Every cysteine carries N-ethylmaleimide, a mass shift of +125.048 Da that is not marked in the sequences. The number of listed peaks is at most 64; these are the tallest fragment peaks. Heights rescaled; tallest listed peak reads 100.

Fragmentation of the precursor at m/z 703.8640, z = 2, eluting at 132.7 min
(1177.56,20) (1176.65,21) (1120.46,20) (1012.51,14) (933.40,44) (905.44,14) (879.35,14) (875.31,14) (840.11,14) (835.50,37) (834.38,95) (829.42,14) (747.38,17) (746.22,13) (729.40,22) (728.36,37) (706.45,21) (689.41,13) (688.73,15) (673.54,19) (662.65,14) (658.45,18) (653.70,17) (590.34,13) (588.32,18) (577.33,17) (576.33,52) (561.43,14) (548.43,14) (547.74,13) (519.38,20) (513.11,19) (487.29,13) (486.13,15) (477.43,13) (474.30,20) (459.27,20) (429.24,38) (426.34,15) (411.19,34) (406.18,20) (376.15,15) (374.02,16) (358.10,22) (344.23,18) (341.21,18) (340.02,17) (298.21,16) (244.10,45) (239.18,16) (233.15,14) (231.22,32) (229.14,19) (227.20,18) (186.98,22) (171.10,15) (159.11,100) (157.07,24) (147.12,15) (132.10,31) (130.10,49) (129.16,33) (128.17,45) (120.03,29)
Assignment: (ac)-LTTAFEEVWGVI
Confidence: high
Modified residues: acetylation on the N-terminus
Formula: C67H99N13O20
Calculated mass: 1405.7129 Da
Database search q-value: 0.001
Protein: Ribosomal RNA small subunit methyltransferase NEP1 (EMG1, Q92979)
Precursor neutral mass: 1405.713 Da
Peak annotations: immonium W 159.11; b7 834.38; b5 576.33; a1 128.17; b8 933.40; b4 429.24; b7 isotope 835.50; b4-H2O 411.19; y2 231.22; y1 132.10; immonium F 120.03; b3 358.10; b10 1176.65; y4 474.30; a2 229.14; b5 isotope 577.33; b2-H2O 239.18; a8 905.44

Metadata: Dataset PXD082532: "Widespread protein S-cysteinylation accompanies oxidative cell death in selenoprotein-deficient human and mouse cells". Organisms in this study: Homo sapiens and Mus musculus. Conditions of this sample: extract: in-gel tryptic digest. The proteins had been digested by trypsin. MS instrument: Orbitrap Fusion Lumos | fragmentation: HCD. Fragment masses are of low resolution, good to about 0.5 m/z.